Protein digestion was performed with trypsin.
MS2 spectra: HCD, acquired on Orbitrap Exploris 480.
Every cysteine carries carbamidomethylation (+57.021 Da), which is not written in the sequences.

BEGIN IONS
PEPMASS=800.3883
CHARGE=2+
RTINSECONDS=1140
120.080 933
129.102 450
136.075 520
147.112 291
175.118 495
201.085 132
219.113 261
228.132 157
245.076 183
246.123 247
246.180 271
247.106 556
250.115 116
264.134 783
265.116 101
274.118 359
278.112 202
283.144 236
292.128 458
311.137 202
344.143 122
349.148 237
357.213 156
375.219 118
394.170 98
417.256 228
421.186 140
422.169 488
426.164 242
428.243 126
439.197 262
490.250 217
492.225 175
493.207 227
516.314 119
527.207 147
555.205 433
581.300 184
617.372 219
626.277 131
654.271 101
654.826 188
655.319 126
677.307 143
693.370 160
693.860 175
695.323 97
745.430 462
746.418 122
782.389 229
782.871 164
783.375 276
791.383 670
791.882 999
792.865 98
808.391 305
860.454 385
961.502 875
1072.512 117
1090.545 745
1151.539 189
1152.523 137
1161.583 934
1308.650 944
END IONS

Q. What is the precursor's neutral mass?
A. Neutral mass = 2 × (m/z − 1.00728) = 1598.762 Da.

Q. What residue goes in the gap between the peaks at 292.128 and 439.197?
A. Gap 147.069: phenylalanine (F), residue mass 147.068.

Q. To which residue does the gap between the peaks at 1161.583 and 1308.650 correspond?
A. Here the gap is 147.067, a match for phenylalanine (F) with its residue mass of 147.068.

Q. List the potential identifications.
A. QYFAETDQTVNKR 99%

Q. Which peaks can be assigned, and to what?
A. [(175.118, "y1"), (417.256, "y3"), (617.372, "y5"), (745.430, "y6"), (860.454, "y7"), (961.502, "y8"), (1090.545, "y9"), (1161.583, "y10"), (581.300, "y10 2+"), (1308.650, "y11"), (654.826, "y11 2+"), (292.128, "b2"), (439.197, "b3"), (274.118, "b2-H2O"), (421.186, "b3-H2O"), (422.169, "b3-NH3"), (492.225, "b4-H2O"), (493.207, "b4-NH3"), (264.134, "a2"), (791.383, "precursor-H2O 2+"), (791.882, "precursor-NH3 2+"), (201.085, "internal AE"), (219.113, "internal FA"), (283.144, "internal YF-CO"), (311.137, "internal YF"), (120.080, "imm(F)"), (136.075, "imm(Y)")]

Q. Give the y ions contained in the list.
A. y1, y3, y5, y6, y7, y8, y9, y10 and y11.

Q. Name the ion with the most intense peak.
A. m/z 791.882 is assigned as precursor-NH3 2+, that is, the whole peptide after loss of ammonia.

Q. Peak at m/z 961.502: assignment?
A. What appears at m/z 961.502 is y8, namely the last 8 residues (TDQTVNKR), charge 1+.